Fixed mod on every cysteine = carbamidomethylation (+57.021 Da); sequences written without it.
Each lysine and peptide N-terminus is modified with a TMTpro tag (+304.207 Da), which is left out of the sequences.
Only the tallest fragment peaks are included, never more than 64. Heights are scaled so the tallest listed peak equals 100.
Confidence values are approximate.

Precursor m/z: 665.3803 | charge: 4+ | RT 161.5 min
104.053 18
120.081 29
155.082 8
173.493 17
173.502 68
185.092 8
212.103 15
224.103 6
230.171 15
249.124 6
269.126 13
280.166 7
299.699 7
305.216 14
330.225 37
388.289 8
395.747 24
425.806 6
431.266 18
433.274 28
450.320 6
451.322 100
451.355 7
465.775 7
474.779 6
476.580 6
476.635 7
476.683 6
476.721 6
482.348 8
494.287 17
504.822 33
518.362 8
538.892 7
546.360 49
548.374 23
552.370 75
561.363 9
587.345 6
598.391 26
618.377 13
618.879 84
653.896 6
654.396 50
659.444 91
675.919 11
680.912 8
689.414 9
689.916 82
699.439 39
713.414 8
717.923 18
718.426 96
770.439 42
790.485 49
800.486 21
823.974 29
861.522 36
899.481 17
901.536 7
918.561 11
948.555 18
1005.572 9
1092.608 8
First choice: VKGDLDAAGPNLEGDFK (confidence 99%)
Chemical formula: C100[13C]21H195N23[15N]6O36 | Explained intensity: 44% | Bonds covered: 12 of 16 | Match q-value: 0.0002 | Source protein: AHNAK nucleoprotein (Ahnak, E9Q616) | Species: Mus musculus | Observed mass: 2657.492 Da
Ion assignments:
104.053 18 ?
120.081 29 imm. F
155.082 8 internal GP
173.493 17 ?
173.502 68 ?
185.092 8 ?
212.103 15 internal PN
224.103 6 ?
230.171 15 ?
249.124 6 ?
269.126 13 internal GPN
280.166 7 ?
299.699 7 y_2 2+
305.216 14 cleaved tag
330.225 37 ?
388.289 8 ?
395.747 24 ?
425.806 6 ?
431.266 18 ?
433.274 28 ?
450.320 6 ?
451.322 100 y_1
451.355 7 ?
465.775 7 ?
474.779 6 ?
476.580 6 ?
476.635 7 ?
476.683 6 ?
476.721 6 ?
482.348 8 ?
494.287 17 ?
504.822 33 b_4 2+
518.362 8 ?
538.892 7 ?
546.360 49 ?
548.374 23 ?
552.370 75 ?
561.363 9 b_5 2+
587.345 6 ?
598.391 26 y_2
618.377 13 ?
618.879 84 b_6 2+
653.896 6 ?
654.396 50 b_7 2+
659.444 91 ?
675.919 11 ?
680.912 8 b_8-H2O 2+
689.414 9 ?
689.916 82 b_8 2+
699.439 39 ?
713.414 8 y_3
717.923 18 ?
718.426 96 b_9 2+
770.439 42 y_4
790.485 49 ?
800.486 21 ?
823.974 29 b_11 2+
861.522 36 ?
899.481 17 y_5
901.536 7 ?
918.561 11 ?
948.555 18 ?
1005.572 9 ?
1092.608 8 ?

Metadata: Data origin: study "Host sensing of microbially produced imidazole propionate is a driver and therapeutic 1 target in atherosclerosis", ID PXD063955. The sample material stems from Mus musculus. The enzyme used for digestion was trypsin. MS instrument: Orbitrap Fusion | fragmentation: HCD.